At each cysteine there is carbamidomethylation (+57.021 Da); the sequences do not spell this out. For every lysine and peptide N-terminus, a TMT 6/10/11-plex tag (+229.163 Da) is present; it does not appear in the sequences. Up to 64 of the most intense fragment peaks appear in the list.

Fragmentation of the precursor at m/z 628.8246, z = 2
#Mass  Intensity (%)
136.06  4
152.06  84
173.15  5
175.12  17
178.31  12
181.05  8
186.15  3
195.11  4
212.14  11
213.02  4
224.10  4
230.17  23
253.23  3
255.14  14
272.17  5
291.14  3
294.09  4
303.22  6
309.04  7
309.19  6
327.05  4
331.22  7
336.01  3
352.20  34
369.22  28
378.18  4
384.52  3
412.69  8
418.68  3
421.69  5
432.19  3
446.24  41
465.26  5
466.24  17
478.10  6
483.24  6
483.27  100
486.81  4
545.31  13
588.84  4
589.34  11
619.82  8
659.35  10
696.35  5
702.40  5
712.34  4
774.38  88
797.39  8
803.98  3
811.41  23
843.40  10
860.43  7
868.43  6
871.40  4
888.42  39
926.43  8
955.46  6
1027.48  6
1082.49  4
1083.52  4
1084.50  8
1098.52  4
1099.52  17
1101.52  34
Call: TDVNDNPPR, probability 99%
Modifications: only the fixed ones
Theoretical neutral mass: 1255.6360 Da
Precursor error: -1.1 ppm
Precursor neutral mass: 1255.635 Da
Residues the ladder does not order: none
Marked peaks:
| m/z | ion |
|---|---|
| 175.12 | y1 |
| 195.11 | internal PP |
| 230.17 | tag ion |
| 255.14 | y2-NH3 |
| 272.17 | y2 |
| 303.22 | a1 |
| 331.22 | b1 |
| 352.20 | y3-NH3 |
| 369.22 | y3 |
| 446.24 | b2 |
| 465.26 | y4-H2O |
| 466.24 | y4-NH3 |
| 483.27 | y4 |
| 545.31 | b3 |
| 619.82 | prec-H2O 2+ |
| 659.35 | b4 |
| 712.34 | y6 |
| 774.38 | b5 |
| 811.41 | y7 |
| 860.43 | a6 |
| 871.40 | b6-NH3 |
| 888.42 | b6 |
| 926.43 | y8 |

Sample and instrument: This one is from Mus musculus. Conditions of this sample: material: jejunal tissue. Proteolysis: trypsin. Instrument: Orbitrap Fusion Lumos; fragmentation: HCD.